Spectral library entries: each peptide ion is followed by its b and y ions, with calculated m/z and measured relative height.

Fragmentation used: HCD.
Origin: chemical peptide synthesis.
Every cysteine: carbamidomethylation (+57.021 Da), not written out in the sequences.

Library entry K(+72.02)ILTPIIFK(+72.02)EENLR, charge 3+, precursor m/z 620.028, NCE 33
175.119 0.271 "y1+"
288.203 0.118 "y2+"
313.200 0.022 "b5++"
314.207 0.255 "b2+"
402.246 0.158 "y3+"
426.284 0.016 "b7++"
427.292 0.189 "b3+"
430.727 0.098 "y6++"
504.261 0.147 "y7++"
528.339 0.452 "b4+"
531.289 0.385 "y4+"
625.392 0.129 "b5+"
660.331 0.948 "y5+"
738.476 0.285 "b6+"
851.560 0.065 "b7+"
860.447 0.697 "y6+"
998.628 0.032 "b8+"
1007.516 1.000 "y7+"
1120.600 0.239 "y8+"

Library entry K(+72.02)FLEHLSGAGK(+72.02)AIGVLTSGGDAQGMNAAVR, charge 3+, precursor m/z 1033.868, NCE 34
175.119 0.687 "y1+"
274.187 0.131 "y2+"
345.224 0.132 "y3+"
348.192 0.093 "b2+"
416.262 0.129 "y4+"
461.276 0.106 "b3+"
530.305 0.231 "y5+"
556.790 0.032 "b10++"
590.318 0.054 "b4+"
656.848 0.506 "b11++"
661.345 0.108 "y6+"
692.367 0.315 "b12++"
718.366 0.621 "y7+"
727.377 0.272 "b5+"
777.420 0.076 "b14++"
840.461 0.329 "b6+"
846.425 0.351 "y8+"
917.462 0.687 "y9+"
927.493 0.145 "b7+"
984.515 0.150 "b8+"
1032.489 0.219 "y10+"
1055.552 0.400 "b9+"
1089.511 0.330 "y11+"
1112.573 0.352 "b10+"
1146.532 0.957 "y12+"
1233.564 0.768 "y13+"
1285.650 0.157 "b25++"
1312.690 0.320 "b11+"
1334.612 1.000 "y14+"
1383.727 0.445 "b12+"
1447.696 0.472 "y15+"
1496.811 0.137 "b13+"
1546.764 0.100 "y16+"
1553.832 0.132 "b14+"
1603.786 0.219 "y17+"
1652.901 0.072 "b15+"
1716.870 0.051 "y18+"
1765.985 0.033 "b16+"

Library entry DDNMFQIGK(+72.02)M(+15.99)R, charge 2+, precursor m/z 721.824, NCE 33
175.119 0.164 "y1+"
231.061 0.250 "b2+"
322.154 0.099 "y2+"
345.104 1.000 "b3+"
476.145 0.258 "b4+"
484.255 0.009 "y7++"
522.270 0.078 "y3+"
579.292 0.859 "y4+"
623.213 0.089 "b5+"
692.376 0.550 "y5+"
751.272 0.027 "b6+"
820.435 0.581 "y6+"
864.356 0.019 "b7+"
967.503 0.601 "y7+"
1098.543 0.077 "y8+"
1212.586 0.018 "y9+"